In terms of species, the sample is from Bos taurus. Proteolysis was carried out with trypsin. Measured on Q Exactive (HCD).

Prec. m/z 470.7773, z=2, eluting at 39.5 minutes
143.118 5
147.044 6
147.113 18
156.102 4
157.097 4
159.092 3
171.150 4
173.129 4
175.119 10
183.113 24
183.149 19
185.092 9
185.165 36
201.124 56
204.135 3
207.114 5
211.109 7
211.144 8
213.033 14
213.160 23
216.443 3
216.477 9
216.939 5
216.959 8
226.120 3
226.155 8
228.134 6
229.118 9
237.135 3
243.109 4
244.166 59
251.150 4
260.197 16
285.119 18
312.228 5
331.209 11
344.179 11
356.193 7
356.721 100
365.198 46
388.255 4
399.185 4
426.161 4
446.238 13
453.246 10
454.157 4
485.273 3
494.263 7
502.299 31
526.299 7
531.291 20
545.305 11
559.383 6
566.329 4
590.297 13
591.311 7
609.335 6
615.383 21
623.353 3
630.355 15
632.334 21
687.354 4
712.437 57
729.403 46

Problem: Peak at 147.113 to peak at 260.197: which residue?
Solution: The gap amounts to 113.084; the matching residue is leucine or isoleucine (L/I) at residue mass 113.084.

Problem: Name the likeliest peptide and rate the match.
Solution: EVPINQLK (prob. 0.99)

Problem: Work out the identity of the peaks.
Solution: y1+ = 147.11 | a2+ = 201.12 | b2-H2O+ = 211.11 | b2+ = 229.12 | y2+ = 260.20 | INQ internal = 356.19 | y6++ = 356.72 | y3+ = 388.26 | PINQ internal = 453.25 | y4-NH3+ = 485.27 | y4+ = 502.30 | PINQL internal = 566.33 | y5+ = 615.38 | y6+ = 712.44